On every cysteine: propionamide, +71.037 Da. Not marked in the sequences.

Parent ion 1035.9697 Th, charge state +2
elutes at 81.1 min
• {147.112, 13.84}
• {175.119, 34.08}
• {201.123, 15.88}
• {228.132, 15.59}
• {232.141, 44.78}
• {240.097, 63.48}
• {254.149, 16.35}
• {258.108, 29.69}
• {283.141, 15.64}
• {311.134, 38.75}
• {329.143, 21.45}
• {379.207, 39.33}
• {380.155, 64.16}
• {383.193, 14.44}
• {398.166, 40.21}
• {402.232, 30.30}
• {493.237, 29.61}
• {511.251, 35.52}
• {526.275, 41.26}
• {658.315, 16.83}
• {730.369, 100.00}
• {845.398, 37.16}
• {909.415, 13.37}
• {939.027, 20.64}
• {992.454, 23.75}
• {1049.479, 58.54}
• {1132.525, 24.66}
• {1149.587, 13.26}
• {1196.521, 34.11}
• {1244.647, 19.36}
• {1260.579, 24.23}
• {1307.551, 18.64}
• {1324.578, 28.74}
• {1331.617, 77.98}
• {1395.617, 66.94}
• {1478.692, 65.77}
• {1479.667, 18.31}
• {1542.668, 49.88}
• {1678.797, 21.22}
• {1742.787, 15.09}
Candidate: EQASLFAQM[Oxidation]GFDGFFFGR
Confidence: confident
Calculated monoisotopic mass: 2069.9305 Da
Mass error: -2.8 ppm
Bond coverage: 14 of 17
Protein match: Lysosomal alpha-mannosidase (MAN2B1, Q29451)
Measured neutral mass: 2069.925 Da
Peaks accounted for:
m/z 175.119: y1
m/z 201.123: int SL
m/z 232.141: y2
m/z 240.097: b2-H2O
m/z 258.108: b2
m/z 311.134: b3-H2O
m/z 329.143: b3
m/z 379.207: y3
m/z 398.166: b4-H2O
m/z 511.251: b5-H2O
m/z 526.275: y4
m/z 658.315: b6-H2O
m/z 730.369: y6
m/z 845.398: y7
m/z 992.454: y8
m/z 1049.479: y9
m/z 1132.525: y10-CH4SO
m/z 1196.521: y10
m/z 1260.579: y11-CH4SO
m/z 1307.551: y11-NH3
m/z 1324.578: y11
m/z 1331.617: y12-CH4SO
m/z 1395.617: y12
m/z 1542.668: y13
m/z 1678.797: y15-CH4SO
m/z 1742.787: y15

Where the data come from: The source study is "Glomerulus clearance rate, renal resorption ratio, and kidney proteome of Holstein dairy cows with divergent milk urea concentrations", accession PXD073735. Species: Bos taurus. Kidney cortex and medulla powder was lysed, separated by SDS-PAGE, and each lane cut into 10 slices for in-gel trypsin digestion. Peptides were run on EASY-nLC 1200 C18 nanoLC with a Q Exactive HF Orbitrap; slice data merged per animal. Sample details: strain: German Holstein; material: kidney cortex and medulla; medium: total mixed ration, 15% crude protein. Proteolysis was carried out with trypsin. For these measurements the instrument was Q Exactive HF.